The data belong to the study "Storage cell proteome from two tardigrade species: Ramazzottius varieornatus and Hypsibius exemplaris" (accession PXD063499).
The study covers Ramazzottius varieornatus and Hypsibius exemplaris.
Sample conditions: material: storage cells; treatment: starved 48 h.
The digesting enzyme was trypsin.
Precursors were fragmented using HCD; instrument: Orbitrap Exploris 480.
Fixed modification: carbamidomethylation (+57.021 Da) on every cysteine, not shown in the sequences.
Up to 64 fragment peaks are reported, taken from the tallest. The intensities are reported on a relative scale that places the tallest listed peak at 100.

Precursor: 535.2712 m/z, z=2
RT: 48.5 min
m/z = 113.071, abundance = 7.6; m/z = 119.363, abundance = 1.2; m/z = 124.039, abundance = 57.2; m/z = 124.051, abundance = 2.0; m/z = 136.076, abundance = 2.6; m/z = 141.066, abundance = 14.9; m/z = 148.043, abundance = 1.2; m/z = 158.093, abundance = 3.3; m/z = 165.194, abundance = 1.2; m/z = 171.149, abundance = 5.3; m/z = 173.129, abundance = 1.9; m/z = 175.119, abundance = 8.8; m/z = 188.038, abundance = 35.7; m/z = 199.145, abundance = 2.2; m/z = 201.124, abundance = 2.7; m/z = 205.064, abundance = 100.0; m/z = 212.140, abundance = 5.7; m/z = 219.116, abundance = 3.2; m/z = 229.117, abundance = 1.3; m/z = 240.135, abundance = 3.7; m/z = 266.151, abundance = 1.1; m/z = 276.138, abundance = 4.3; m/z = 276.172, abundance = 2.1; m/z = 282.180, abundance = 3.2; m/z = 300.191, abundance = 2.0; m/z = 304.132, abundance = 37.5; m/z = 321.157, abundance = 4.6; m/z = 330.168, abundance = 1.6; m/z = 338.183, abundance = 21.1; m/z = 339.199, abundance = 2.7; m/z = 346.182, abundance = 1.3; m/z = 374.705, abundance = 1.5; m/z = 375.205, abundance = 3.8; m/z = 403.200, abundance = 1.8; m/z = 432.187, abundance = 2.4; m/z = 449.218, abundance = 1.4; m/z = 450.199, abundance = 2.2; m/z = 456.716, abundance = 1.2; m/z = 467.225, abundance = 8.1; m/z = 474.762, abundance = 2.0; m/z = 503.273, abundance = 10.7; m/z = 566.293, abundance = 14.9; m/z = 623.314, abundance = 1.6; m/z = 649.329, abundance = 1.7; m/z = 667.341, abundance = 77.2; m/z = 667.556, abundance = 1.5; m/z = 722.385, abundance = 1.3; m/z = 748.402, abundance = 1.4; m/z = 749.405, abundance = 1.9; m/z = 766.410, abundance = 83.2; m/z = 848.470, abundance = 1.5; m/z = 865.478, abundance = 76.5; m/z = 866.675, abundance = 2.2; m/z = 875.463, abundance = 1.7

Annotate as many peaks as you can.
205.064: b2
766.410: y6
667.341: y5
865.478: y7
304.132: b3
338.183: y2
566.293: y4
141.066: b2-CH4SO
503.273: p-CH4SO++
175.119: y1
467.225: y3
171.149: int(VV-CO)
321.157: y2-NH3
276.138: a3
375.205: a4
240.135: b3-CH4SO
158.093: y1-NH3
282.180: int(VVT-H2O)
201.124: int(VT)
136.076: imm. Y
450.199: y3-NH3
199.145: int(VV)
300.191: int(VVT)
173.129: int(VT-CO)
403.200: b4
649.329: y5-H2O
330.168: int(TVE)
374.705: y6-H2O++
449.218: y3-H2O
748.402: y6-H2O
229.117: int(VE)
346.182: int(M(+15.99)VV)

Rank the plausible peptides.
GM(+15.99)VVTVEYR
Reliability: 99%
Next best: none found

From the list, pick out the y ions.
y1, y2, y3, y4, y5, y6 and y7.